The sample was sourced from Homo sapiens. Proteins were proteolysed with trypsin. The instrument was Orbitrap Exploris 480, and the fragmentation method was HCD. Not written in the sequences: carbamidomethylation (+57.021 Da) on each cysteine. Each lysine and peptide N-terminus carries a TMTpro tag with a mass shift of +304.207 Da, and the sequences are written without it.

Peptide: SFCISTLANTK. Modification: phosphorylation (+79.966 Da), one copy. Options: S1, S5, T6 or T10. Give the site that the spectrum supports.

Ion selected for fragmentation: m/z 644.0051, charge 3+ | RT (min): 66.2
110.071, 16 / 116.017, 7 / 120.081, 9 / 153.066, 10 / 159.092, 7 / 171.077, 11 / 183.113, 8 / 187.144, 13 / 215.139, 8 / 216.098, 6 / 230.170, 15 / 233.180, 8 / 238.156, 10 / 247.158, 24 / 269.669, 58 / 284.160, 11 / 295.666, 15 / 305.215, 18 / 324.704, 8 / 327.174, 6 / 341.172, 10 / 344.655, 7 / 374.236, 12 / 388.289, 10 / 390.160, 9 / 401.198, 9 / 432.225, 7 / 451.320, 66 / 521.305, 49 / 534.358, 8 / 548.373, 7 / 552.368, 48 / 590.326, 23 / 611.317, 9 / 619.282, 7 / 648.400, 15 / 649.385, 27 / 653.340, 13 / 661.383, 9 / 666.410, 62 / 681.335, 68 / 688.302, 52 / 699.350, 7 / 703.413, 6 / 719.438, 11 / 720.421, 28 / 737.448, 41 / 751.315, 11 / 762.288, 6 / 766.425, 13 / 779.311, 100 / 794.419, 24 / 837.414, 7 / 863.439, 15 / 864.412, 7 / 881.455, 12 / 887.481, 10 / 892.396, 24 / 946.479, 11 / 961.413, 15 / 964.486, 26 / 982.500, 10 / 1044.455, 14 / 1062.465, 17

For b2 at 619.282, b3 at 779.311 and b4 at 892.396, S1 gives a match and placement on S5 gives none. Take b2 at 619.282, b3 at 779.311 and b4 at 892.396: this evidence fits S1 and not T6. Putting the modification on S1 matches y2 at 552.368, y3 at 666.410 and b3 at 779.311; putting it on T10 does not. site: S1 | peptide: S(ph)FCISTLANTK.

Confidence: confident
Labelled peaks: 779.31 is b3 | 681.34 is b3-H3PO4 | 451.32 is y1 | 666.41 is y3 | 521.31 is b2-H3PO4 | 552.37 is y2 | 737.45 is y4 | 720.42 is y4-NH3 | 649.39 is y3-NH3 | 794.42 is b4-H3PO4 | 892.40 is b4 | 305.22 is tag ion | 1062.47 is b6-H2O | 961.41 is b5-H2O | 648.40 is y3-H2O | 187.14 is int(TL-CO) | 881.46 is b5-H3PO4 | 719.44 is y4-H2O | 751.32 is a3 | 982.50 is b6-H3PO4 | 120.08 is immonium F | 534.36 is y2-H2O | 324.70 is y3-H2O 2+ | 215.14 is int(TL) | 619.28 is b2 | 216.10 is int(NT)